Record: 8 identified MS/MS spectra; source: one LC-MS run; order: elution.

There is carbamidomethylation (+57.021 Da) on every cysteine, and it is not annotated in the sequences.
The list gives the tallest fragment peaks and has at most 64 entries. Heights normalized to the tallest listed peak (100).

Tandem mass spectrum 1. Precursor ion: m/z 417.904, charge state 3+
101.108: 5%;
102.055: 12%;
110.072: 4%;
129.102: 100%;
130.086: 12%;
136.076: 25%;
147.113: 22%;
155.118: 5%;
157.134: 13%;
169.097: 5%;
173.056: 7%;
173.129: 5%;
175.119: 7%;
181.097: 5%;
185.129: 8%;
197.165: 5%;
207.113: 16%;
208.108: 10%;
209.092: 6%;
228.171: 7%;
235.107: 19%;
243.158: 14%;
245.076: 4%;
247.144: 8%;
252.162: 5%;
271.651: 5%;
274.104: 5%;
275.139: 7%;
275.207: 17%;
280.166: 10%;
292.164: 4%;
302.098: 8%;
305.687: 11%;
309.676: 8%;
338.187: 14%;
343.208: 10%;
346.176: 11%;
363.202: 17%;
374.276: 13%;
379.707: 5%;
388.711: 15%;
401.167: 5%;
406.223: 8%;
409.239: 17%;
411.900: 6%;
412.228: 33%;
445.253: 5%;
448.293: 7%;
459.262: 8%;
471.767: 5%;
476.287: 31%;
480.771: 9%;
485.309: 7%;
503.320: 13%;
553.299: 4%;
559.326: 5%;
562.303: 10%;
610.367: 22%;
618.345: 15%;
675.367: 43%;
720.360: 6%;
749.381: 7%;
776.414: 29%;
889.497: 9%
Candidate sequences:
1) KYALTGDEVKK (confidence 0.99)
Assigned peaks: y1-H2O = 129.102, y6 = 675.367, p-NH3^3 = 412.228, b4 = 476.287, y7 = 776.414, Imm-Y = 136.076, y1 = 147.113, internal YA = 235.107, y2 = 275.207, b3 = 363.202, internal YA-CO = 207.113, y5 = 618.345, y7^2 = 388.711, y4-H2O^2 = 243.158, y6^2 = 338.187, y3 = 374.276, y4 = 503.320, internal AL-CO = 157.134, y1-NH3 = 130.086, Imm-E = 102.055, b3-NH3 = 346.176, b5-H2O^2 = 280.166, y10^2 = 562.303, y8 = 889.497, y9^2 = 480.771, y5^2 = 309.676, internal AL = 185.129, b4-NH3 = 459.262, internal GDE = 302.098, internal VK = 228.171, a4 = 448.293, internal GD = 173.056, b7 = 749.381, b2-NH3 = 275.139, y4-H2O = 485.309, p-H2O^3 = 411.900, a1 = 101.108, b5-H2O = 559.326, y8^2 = 445.253, internal GDEV = 401.167, internal TGD = 274.104, y4^2 = 252.162, y7-H2O^2 = 379.707, y9-H2O^2 = 471.767, b10^2 = 553.299, internal DE = 245.076, b2 = 292.164

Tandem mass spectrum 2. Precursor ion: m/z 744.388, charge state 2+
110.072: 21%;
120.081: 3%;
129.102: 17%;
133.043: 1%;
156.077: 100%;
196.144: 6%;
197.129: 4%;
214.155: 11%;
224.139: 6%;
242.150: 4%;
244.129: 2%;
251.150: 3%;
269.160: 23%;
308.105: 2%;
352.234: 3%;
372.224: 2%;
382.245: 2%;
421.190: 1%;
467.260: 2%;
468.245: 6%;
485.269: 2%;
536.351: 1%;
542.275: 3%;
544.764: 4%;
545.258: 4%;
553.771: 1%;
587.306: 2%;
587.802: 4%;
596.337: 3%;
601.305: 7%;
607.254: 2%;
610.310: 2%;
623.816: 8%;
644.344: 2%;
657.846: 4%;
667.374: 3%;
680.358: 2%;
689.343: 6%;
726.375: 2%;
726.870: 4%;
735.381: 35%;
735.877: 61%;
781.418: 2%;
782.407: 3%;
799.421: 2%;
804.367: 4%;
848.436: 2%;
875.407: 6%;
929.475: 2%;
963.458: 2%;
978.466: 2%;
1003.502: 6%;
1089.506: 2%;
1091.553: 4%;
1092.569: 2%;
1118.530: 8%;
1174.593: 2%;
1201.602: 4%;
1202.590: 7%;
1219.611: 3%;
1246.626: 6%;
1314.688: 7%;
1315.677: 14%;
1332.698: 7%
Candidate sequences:
1) QLKDKADFCIIH (confidence 0.99)
Assigned peaks: y1 = 156.077, p-NH3^2 = 735.877, p-H2O^2 = 735.381, y2 = 269.160, Imm-H = 110.072, b11-NH3 = 1315.677, a2 = 214.155, y10^2 = 623.816, y9 = 1118.530, b11-H2O = 1314.688, b10-NH3 = 1202.590, b11 = 1332.698, b10-H2O^2 = 601.305, y8 = 1003.502, y7 = 875.407, b2-H2O = 224.139, y5 = 689.343, y10 = 1246.626, b4-NH3 = 468.245, b2 = 242.150, b11-H2O^2 = 657.846, y6 = 804.367, b10-H2O = 1201.602, b9-H2O^2 = 544.764, b9-NH3^2 = 545.258, b10 = 1219.611, b7-NH3 = 782.407, b5-NH3 = 596.337, Imm-F = 120.081, y2-H2O = 251.150, b3-H2O = 352.234, b6-NH3 = 667.374, y4 = 542.275, b10^2 = 610.310, b9-NH3 = 1089.506, b4-H2O = 467.260, y3 = 382.245, b7-H2O = 781.418, y11^2 = 680.358, b4 = 485.269, b8-NH3 = 929.475, internal KDK = 372.224, internal FC = 308.105, internal KD = 244.129, b9^2 = 553.771, internal FCI = 421.190, Imm-C(cam) = 133.043

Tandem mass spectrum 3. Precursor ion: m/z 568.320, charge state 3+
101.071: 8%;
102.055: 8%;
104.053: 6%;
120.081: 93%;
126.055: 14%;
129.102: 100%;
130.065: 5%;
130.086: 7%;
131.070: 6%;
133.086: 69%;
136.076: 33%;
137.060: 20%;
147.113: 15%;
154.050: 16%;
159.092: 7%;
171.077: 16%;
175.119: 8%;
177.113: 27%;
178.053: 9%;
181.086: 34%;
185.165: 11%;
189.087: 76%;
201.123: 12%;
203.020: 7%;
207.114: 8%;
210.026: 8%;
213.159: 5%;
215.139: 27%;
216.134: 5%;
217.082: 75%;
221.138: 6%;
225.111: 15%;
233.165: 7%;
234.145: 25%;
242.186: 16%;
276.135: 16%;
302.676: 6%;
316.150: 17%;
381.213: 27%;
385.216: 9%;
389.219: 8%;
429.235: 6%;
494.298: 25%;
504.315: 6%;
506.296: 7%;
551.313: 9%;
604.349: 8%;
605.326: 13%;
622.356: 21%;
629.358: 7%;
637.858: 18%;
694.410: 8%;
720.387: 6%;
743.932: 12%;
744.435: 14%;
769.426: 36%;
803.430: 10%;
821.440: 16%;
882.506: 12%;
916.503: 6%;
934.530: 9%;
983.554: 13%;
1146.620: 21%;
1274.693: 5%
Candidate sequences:
1) SEVLKYTLFQIFSK (confidence 0.99)
Assigned peaks: y1-H2O = 129.102, Imm-F = 120.081, a2 = 189.087, b2 = 217.082, y6 = 769.426, Imm-Y = 136.076, y3 = 381.213, internal TL = 215.139, y2 = 234.145, y4 = 494.298, y5 = 622.356, y9 = 1146.620, y10^2 = 637.858, b3 = 316.150, b7 = 821.440, internal FQ = 276.135, internal LK = 242.186, y1 = 147.113, y12^2+i = 744.435, b10^2 = 605.326, y8 = 983.554, y12^2 = 743.932, y7 = 882.506, internal VL-CO = 185.165, b7-H2O = 803.430, b8 = 934.530, y6^2 = 385.216, y11^2 = 694.410, Imm-Q = 101.071, internal LFQ = 389.219, y5-H2O = 604.349, Imm-E = 102.055, y1-NH3 = 130.086, internal LKYT = 506.296, b4 = 429.235, internal VLKY = 504.315, y5-H2O^2 = 302.676, b6 = 720.387, b8-H2O = 916.503, internal VL = 213.159, y2-H2O = 216.134

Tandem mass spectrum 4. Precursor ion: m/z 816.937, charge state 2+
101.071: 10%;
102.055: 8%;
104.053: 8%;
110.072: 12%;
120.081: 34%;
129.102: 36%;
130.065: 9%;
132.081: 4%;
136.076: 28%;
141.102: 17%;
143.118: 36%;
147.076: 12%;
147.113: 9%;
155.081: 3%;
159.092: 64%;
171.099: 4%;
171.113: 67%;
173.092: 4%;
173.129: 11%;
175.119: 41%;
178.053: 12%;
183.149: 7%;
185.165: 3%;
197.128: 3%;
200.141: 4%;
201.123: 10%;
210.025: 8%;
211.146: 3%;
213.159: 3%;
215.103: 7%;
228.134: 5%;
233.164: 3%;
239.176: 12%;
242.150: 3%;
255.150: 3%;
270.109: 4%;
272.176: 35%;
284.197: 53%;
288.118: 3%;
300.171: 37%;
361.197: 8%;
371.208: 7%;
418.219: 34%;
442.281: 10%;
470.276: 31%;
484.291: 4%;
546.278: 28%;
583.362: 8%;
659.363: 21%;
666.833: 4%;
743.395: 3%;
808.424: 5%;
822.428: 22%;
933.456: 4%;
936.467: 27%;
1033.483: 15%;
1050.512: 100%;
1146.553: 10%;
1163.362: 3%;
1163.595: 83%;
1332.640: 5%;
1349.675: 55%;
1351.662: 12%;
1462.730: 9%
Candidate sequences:
1) AVIWLNNYLQGWR (confidence 0.99)
Assigned peaks: y8 = 1050.512, y9 = 1163.595, b2 = 171.113, Imm-W = 159.092, y10 = 1349.675, b3 = 284.197, y1 = 175.119, internal IW = 300.171, a2 = 143.118, internal IW-CO = 272.176, y3 = 418.219, b4 = 470.276, Imm-Y = 136.076, y4 = 546.278, y7 = 936.467, y6 = 822.428, y5 = 659.363, y8-NH3 = 1033.483, Imm-Q = 101.071, a4 = 442.281, b5 = 583.362, y2 = 361.197, p-NH3^2 = 808.424, internal LN = 228.134, y10-NH3 = 1332.640, internal LN-CO = 200.141, y10-NH3^2 = 666.833, internal VI-CO = 185.165, internal VI = 213.159, internal LQ = 242.150

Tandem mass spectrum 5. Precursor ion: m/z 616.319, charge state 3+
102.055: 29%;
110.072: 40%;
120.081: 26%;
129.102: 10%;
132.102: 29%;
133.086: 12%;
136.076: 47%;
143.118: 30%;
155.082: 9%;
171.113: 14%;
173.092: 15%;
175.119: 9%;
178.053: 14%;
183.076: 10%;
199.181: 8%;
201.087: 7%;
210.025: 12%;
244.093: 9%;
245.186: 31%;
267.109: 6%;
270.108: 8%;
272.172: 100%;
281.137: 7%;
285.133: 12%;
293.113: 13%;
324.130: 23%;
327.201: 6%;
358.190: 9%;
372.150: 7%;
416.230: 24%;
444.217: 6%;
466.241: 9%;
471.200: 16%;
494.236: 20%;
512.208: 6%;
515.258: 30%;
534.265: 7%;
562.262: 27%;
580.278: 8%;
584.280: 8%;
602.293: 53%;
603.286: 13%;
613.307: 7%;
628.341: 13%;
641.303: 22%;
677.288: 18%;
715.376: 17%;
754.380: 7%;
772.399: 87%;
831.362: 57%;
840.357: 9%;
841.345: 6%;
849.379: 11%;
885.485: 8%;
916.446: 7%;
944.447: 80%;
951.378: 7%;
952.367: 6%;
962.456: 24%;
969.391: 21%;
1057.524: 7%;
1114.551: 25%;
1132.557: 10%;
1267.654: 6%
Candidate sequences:
1) EAELHPGDLLGLGEHFL (confidence 0.99)
Assigned peaks: y7 = 772.399, b9-H2O = 944.447, b8-H2O = 831.362, y5 = 602.293, Imm-H = 110.072, internal LG-CO = 143.118, a1 = 102.055, y1 = 132.102, b5-H2O = 562.262, Imm-F = 120.081, b11-H2O = 1114.551, b9 = 962.456, y3 = 416.230, internal GEH = 324.130, y6 = 715.376, internal GEHF = 471.200, a2 = 173.092, internal LG = 171.113, internal HF = 285.133, b8 = 849.379, b2-H2O = 183.076, b11 = 1132.557, internal PG = 155.082, y6^2 = 358.190, b5 = 580.278, y8 = 885.485, internal PGD = 270.108, y5-H2O = 584.280, b10-H2O = 1057.524, b2 = 201.087, y7-H2O = 754.380, y12 = 1267.654, internal EH = 267.109

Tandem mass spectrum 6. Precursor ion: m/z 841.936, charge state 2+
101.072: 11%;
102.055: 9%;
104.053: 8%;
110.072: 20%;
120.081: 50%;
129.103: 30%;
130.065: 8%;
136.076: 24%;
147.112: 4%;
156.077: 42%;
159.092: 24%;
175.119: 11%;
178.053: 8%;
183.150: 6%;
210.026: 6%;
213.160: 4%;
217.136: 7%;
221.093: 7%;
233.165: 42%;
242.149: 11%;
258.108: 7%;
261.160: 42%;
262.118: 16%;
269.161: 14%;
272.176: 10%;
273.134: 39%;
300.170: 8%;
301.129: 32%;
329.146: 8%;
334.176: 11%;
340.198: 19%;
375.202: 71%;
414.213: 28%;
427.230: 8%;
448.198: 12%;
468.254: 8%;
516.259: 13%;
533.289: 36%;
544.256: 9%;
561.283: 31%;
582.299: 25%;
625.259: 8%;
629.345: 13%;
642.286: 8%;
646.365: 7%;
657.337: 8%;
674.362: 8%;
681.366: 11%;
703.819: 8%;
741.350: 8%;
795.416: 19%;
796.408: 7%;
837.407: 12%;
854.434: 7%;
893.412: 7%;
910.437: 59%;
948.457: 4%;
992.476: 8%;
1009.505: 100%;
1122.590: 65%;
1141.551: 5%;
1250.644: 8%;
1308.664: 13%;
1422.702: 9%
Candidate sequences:
1) LFNWIVDNVNQALH (confidence 0.99)
Assigned peaks: y9 = 1009.505, b3 = 375.202, y10 = 1122.590, y8 = 910.437, Imm-F = 120.081, a2 = 233.165, b2 = 261.160, y1 = 156.077, internal NW-CO = 273.134, a4 = 533.289, internal NW = 301.129, b4 = 561.283, internal NWI = 414.213, y5 = 582.299, Imm-W = 159.092, Imm-H = 110.072, y3 = 340.198, y7 = 795.416, internal FN = 262.118, y2 = 269.161, y11 = 1308.664, internal FNW = 448.198, y6 = 681.366, Imm-Q = 101.072, internal WI-CO = 272.176, y12 = 1422.702, b4-NH3 = 544.256, internal NQAL = 427.230, internal WI = 300.170, y9-NH3 = 992.476, y4 = 468.254, b5-NH3 = 657.337, internal VDN = 329.146, b5 = 674.362, y8-NH3 = 893.412, internal IV = 213.160

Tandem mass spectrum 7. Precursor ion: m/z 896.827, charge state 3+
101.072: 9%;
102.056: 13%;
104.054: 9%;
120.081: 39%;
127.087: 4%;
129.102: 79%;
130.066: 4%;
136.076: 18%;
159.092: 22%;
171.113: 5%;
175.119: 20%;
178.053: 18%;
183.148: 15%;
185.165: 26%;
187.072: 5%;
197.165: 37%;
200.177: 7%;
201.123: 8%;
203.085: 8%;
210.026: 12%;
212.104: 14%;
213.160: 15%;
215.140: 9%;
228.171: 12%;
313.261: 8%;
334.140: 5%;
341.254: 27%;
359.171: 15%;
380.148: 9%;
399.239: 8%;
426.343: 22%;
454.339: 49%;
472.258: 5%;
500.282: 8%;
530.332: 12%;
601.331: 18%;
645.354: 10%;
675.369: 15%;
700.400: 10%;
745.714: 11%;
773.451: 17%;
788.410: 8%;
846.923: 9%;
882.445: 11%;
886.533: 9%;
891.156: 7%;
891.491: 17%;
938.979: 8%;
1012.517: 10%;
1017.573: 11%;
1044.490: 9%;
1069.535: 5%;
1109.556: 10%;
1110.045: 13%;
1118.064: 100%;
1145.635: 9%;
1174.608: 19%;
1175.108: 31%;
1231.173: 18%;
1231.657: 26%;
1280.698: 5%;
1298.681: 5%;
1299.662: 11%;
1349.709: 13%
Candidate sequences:
1) KVILPNFLANGGDGFQMIKDELLR (confidence 0.99)
Assigned peaks: y20^2 = 1118.064, b4 = 454.339, Imm-F = 120.081, y21^2+i = 1175.108, b3 = 341.254, internal VI-CO = 185.165, a4 = 426.343, y1 = 175.119, y21^2 = 1174.608, y22^2 = 1231.173, y6 = 773.451, p-NH3^3+i = 891.491, y11^2 = 675.369, internal PNF = 359.171, internal VI = 213.160, internal PN = 212.104, y11 = 1349.709, Imm-E = 102.056, b2 = 228.171, y4 = 530.332, y16^2 = 882.445, y8 = 1017.573, y20-NH3^2 = 1109.556, y18^2 = 1012.517, y5 = 645.354, Imm-M = 104.054, y15^2 = 846.923, y9 = 1145.635, Imm-Q = 101.072, y7 = 886.533, y17^2 = 938.979, a3 = 313.261, y8-H2O^2 = 500.282, p-NH3^3 = 891.156, a2 = 200.177, y23^2 = 1280.698, y19^2 = 1069.535, internal LPNF = 472.258

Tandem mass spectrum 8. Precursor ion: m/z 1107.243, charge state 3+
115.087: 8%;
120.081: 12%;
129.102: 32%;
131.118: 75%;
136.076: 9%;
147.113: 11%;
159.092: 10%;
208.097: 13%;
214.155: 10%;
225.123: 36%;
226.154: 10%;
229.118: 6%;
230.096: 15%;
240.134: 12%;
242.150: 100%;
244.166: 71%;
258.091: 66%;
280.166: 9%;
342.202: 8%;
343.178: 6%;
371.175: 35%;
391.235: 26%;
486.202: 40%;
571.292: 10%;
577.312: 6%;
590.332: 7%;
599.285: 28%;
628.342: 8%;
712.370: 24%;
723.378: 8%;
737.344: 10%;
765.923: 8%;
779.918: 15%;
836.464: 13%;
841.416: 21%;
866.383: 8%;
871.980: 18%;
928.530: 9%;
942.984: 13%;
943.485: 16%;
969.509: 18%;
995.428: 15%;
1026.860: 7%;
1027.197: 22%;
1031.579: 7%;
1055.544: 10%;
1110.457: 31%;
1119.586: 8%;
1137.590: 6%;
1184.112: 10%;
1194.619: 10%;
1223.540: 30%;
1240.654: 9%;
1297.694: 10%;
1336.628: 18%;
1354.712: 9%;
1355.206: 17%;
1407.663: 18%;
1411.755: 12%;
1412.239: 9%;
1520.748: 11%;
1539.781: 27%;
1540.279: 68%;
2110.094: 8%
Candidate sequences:
1) LQPCIDLIEKPAGPPGILALLDEECWFPK (confidence 0.99)
Assigned peaks: b2 = 242.150, y2 = 244.166, y27^2+i = 1540.279, internal PC = 258.091, internal PCID = 486.202, b2-NH3 = 225.123, internal PCI = 371.175, y1-H2O = 129.102, y8 = 1110.457, y9 = 1223.540, internal PCIDL = 599.285, y27^2 = 1539.781, y3 = 391.235, internal PCIDLI = 712.370, y27^3+i = 1027.197, y11 = 1407.663, y10 = 1336.628, y24^2+i = 1355.206, y16^2+i = 943.485, y7 = 995.428, internal PC-CO = 230.096, y16^2 = 942.984, Imm-F = 120.081, y12 = 1520.748, y1 = 147.113, y5 = 737.344, Imm-W = 159.092, a2 = 214.155, y19^2 = 1055.544, y21^2 = 1184.112, y2-H2O = 226.154, y24^2 = 1354.712, y22^2 = 1240.654, internal IDL = 342.202, y6 = 866.383, y20^2 = 1119.586, y27^3 = 1026.860, internal ID = 229.118, y4 = 577.312

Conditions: The sample was taken from Homo sapiens. Recorded for this sample: strain: HUVEC; material: endothelial cell lysate immunoprecipitate; method: nanoLC-MS/MS Q Exactive, label-free DDA. Fragmentation used: HCD.